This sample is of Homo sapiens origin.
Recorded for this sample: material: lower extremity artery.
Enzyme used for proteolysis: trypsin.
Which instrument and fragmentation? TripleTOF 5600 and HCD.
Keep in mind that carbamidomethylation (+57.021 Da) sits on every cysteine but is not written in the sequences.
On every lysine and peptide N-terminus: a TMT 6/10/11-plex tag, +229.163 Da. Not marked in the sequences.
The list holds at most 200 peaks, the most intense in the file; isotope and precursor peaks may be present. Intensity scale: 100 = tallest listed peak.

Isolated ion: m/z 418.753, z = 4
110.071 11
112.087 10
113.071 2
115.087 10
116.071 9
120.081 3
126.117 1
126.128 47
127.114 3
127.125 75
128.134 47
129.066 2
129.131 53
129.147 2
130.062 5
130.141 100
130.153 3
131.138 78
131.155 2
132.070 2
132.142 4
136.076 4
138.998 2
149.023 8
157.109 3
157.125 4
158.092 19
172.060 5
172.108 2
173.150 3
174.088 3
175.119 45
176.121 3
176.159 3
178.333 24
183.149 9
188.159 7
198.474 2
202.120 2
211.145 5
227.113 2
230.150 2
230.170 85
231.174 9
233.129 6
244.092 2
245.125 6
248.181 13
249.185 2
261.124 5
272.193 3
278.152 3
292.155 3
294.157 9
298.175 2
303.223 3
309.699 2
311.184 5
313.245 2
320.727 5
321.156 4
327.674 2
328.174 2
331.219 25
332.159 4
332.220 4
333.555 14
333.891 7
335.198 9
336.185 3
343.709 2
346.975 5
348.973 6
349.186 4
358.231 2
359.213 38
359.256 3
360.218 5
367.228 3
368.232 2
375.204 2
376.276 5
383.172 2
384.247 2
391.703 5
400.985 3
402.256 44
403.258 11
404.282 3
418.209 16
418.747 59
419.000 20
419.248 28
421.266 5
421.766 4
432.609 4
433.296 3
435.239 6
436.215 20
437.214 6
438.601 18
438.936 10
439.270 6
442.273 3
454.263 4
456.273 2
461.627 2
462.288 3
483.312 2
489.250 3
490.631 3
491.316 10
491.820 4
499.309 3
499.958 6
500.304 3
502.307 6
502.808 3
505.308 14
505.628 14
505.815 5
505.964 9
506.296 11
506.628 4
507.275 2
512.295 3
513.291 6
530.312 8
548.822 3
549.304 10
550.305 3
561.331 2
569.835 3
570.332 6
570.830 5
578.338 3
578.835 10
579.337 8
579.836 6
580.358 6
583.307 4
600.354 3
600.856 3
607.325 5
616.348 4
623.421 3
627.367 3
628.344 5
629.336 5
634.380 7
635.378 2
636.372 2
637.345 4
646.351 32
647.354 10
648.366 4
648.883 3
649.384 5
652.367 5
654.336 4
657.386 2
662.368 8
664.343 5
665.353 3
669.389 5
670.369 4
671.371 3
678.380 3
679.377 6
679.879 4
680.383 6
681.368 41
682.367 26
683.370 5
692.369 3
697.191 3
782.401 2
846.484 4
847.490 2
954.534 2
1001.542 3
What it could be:
- EPGRKPLSSSR (99%)
Modifications: only the fixed ones; Theoretical neutral mass: 1670.9833 Da; Intensity explained: 52%; Bonds covered: 9 of 10; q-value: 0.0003; Precursor neutral mass: 1670.983 Da; Order taken from the database: none
Marked peaks: [(112.087, "imm(R-NH3)"), (126.117, "reporter ion"), (126.128, "reporter ion"), (127.125, "reporter ion"), (128.134, "reporter ion"), (129.131, "reporter ion"), (130.141, "reporter ion"), (131.138, "reporter ion"), (132.142, "reporter ion M+1"), (157.109, "y1-H2O+"), (158.092, "y1-NH3+"), (175.119, "y1+"), (176.121, "y1+ M+1"), (230.170, "intact tag"), (231.174, "intact tag M+1"), (245.125, "y2-NH3+"), (298.175, "internal-PLS"), (311.184, "internal-PGR"), (331.219, "a1+"), (332.159, "y3-NH3+"), (332.220, "a1+ M+1"), (335.198, "b4++"), (349.186, "y3+"), (359.213, "b1+"), (360.218, "b1+ M+1"), (436.215, "y4+"), (438.601, "y10+++"), (438.936, "y10+++ M+1"), (439.270, "y10+++ M+2"), (456.273, "b2+"), (499.958, "b10+++"), (502.307, "y7++"), (502.808, "y7++ M+1"), (505.308, "b5-NH3++"), (513.291, "b3+"), (549.304, "y5+"), (550.305, "y5+ M+1"), (580.358, "y8++"), (600.354, "y9-NH3++"), (600.856, "y9-NH3++ M+1"), (628.344, "y6-H2O+"), (629.336, "y6-NH3+"), (646.351, "y6+"), (647.354, "y6+ M+1"), (648.883, "y10-NH3++"), (652.367, "b4-NH3+"), (657.386, "y10++"), (669.389, "b4+")]